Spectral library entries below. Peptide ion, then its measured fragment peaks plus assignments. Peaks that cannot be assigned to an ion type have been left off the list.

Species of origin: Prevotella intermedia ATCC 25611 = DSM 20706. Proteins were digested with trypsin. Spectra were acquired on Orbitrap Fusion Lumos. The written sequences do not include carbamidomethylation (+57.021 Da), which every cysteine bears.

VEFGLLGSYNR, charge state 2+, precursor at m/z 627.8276
    [102.055, 3.7] [E immonium]
    [120.081, 19.6] [F immonium]
    [136.076, 12.6] [Y immonium]
    [171.113, 3.5] [int. GL]
    [175.119, 11.8] [y1]
    [199.180, 39.4] [int. LL-CO]
    [201.123, 41.8] [a2]
    [205.098, 6.1] [int. FG]
    [227.176, 18.2] [int. LL]
    [229.118, 44.5] [b2]
    [318.182, 13.1] [int. FGL]
    [334.140, 5.8] [int. EFG]
    [433.208, 6.6] [b4]
    [452.224, 5.3] [y3]
    [539.258, 11.6] [y4]
    [596.279, 100.0] [y5]
    [709.363, 71.6] [y6]
    [822.449, 16.2] [y7]
    [879.469, 54.0] [y8]
    [1026.537, 66.2] [y9]
    [1155.577, 10.8] [y10]
Confidence in the match: 0.99

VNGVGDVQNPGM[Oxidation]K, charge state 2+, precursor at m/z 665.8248
    [129.102, 14.8] [y1-H2O]
    [147.113, 6.1] [y1]
    [157.097, 7.2] [int. GV]
    [172.072, 12.0] [int. NG]
    [186.124, 6.8] [a2]
    [197.092, 12.0] [b2-NH3]
    [214.119, 31.9] [b2]
    [243.145, 4.0] [a3]
    [253.130, 12.0] [b3-H2O]
    [254.114, 5.0] [b3-NH3]
    [271.140, 81.6] [b3]
    [294.149, 5.8] [y2]
    [302.117, 4.2] [int. PGM[Oxidation]]
    [328.161, 3.6] [int. NGVG]
    [329.146, 5.1] [int. GVGD]
    [342.214, 13.7] [a4]
    [351.170, 5.1] [y3]
    [352.198, 5.3] [b4-H2O]
    [370.209, 5.2] [b4]
    [384.224, 27.1] [y4-CH4SO]
    [448.223, 72.7] [y4]
    [498.268, 9.6] [y5-CH4SO]
    [524.247, 5.1] [b6-H2O]
    [525.231, 5.6] [b6-NH3]
    [562.266, 23.7] [y5]
    [626.327, 7.0] [y6-CH4SO]
    [656.820, 3.6] [parent-H2O^2]
    [673.299, 10.8] [y6-NH3]
    [690.324, 16.4] [y6]
    [725.395, 7.6] [y7-CH4SO]
    [789.393, 21.5] [y7]
    [840.421, 7.5] [y8-CH4SO]
    [897.443, 55.2] [y9-CH4SO]
    [904.421, 12.8] [y8]
    [944.418, 4.0] [y9-NH3]
    [961.442, 100.0] [y9]
    [996.515, 6.8] [y10-CH4SO]
    [1053.535, 16.6] [y11-CH4SO]
    [1060.510, 8.3] [y10]
    [1117.531, 20.2] [y11]
Confidence in the match: 0.99

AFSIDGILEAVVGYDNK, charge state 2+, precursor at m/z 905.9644
    [120.080, 30.3] [F immonium]
    [129.102, 11.1] [y1-H2O]
    [136.075, 7.2] [Y immonium]
    [173.128, 23.3] [int. SI-CO]
    [191.117, 46.5] [a2]
    [201.123, 11.7] [int. SI]
    [219.112, 43.7] [b2]
    [235.107, 6.3] [int. FS]
    [243.133, 6.3] [int. LE]
    [244.129, 6.3] [y2-NH3]
    [261.155, 34.6] [y2]
    [286.139, 18.4] [int. IDG]
    [288.134, 44.5] [b3-H2O]
    [306.145, 39.8] [b3]
    [314.171, 12.4] [int. LEA]
    [316.150, 13.9] [int. SID]
    [359.157, 6.4] [y3-NH3]
    [373.172, 7.5] [int. SIDG]
    [376.183, 30.2] [y3]
    [399.224, 10.6] [int. IDGI]
    [401.218, 11.2] [b4-H2O]
    [413.240, 12.8] [int. GILE]
    [435.186, 7.6] [int. VGYD]
    [516.245, 7.7] [b5-H2O]
    [534.256, 8.8] [b5]
    [539.245, 18.8] [y4]
    [573.268, 9.4] [b6-H2O]
    [591.276, 6.8] [b6]
    [596.268, 100.0] [y5]
    [678.310, 8.8] [y6-NH3]
    [686.351, 8.4] [b7-H2O]
    [695.336, 74.6] [y6]
    [794.405, 32.3] [y7]
    [865.442, 47.1] [y8]
    [994.484, 40.0] [y9]
    [1107.569, 85.3] [y10]
    [1220.657, 8.7] [y11]
    [1277.673, 34.0] [y12]
    [1392.702, 38.3] [y13]
    [1505.792, 6.9] [y14]
    [1592.827, 9.1] [y15]
Confidence in the match: 0.99

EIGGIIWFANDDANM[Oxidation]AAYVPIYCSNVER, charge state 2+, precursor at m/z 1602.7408
    [175.119, 4.1] [y1]
    [228.134, 3.8] [int. IGG]
    [282.144, 1.4] [b3-H2O]
    [300.170, 3.1] [int. IW]
    [304.161, 2.0] [y2]
    [339.166, 2.7] [b4-H2O]
    [341.218, 4.1] [int. IGGI]
    [357.177, 3.3] [b4]
    [442.267, 3.3] [a5]
    [452.250, 8.0] [b5-H2O]
    [470.261, 5.5] [b5]
    [555.350, 1.8] [a6]
    [565.335, 3.7] [b6-H2O]
    [583.346, 1.9] [b6]
    [604.306, 4.2] [y5]
    [751.411, 3.1] [b7-H2O]
    [764.336, 6.8] [y6]
    [927.398, 11.6] [y7]
    [1040.484, 2.5] [y8]
    [1119.523, 2.2] [y9-H2O]
    [1120.511, 3.5] [y9-NH3]
    [1137.536, 100.0] [y9]
    [1236.605, 15.6] [y10]
    [1399.666, 9.3] [y11]
    [1470.703, 7.0] [y12]
    [1541.741, 6.0] [y13]
    [1624.771, 2.3] [y14-CH4SO]
Confidence in the match: 0.99